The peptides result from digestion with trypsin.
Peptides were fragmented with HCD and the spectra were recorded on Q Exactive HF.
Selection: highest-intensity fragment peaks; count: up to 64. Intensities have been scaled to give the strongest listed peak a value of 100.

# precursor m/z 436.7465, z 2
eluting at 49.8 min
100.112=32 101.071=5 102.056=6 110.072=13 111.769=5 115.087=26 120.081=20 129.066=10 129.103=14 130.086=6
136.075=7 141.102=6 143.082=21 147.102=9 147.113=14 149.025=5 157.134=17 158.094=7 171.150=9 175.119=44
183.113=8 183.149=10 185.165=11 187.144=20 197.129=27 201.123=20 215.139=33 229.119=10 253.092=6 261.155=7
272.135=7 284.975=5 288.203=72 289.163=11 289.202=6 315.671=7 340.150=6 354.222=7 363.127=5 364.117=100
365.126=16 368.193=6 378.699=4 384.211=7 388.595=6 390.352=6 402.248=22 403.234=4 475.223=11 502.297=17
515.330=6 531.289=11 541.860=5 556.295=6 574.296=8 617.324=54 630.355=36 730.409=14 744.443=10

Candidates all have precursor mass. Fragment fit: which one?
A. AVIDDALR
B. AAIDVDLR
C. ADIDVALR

B = AAIDVDLR.

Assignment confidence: secure
Assignments: a2+ = 115.087 | b2+ = 143.082 | y1-NH3+ = 158.094 | y1+ = 175.119 | y2+ = 288.203 | y3+ = 403.234 | y4+ = 502.297 | y5+ = 617.324 | y6+ = 730.409